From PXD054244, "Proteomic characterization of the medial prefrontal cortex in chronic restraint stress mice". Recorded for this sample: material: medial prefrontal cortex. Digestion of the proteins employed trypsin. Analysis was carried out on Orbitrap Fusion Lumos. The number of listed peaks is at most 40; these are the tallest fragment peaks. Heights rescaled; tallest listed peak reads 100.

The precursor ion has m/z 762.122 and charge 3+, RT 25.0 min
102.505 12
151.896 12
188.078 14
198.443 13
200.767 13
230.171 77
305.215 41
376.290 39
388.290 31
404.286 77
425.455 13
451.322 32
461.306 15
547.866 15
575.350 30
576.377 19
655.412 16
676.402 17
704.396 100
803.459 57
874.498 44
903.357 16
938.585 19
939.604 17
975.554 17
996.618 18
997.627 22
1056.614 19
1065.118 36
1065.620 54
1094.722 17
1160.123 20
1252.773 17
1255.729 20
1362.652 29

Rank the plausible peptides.
[+304.2071]-VGNEVATGTGPNK[+304.2071]K[+304.2071]
Posterior probability: 0.99

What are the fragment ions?
451.322: y1
1094.722: y4
547.866: y4(2+)
576.377: y5(2+)
655.412: y7(2+)
404.286: b1
461.306: b2
575.350: b3
704.396: b4
803.459: b5
874.498: b6
975.554: b7
376.290: a1
676.402: a4
305.215: whole tag

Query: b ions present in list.
b1, b2, b3, b4, b5, b6 and b7.

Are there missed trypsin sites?
Missed cleavages: 1; C-terminal to K13.

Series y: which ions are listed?
y1, y4, y5 and y7.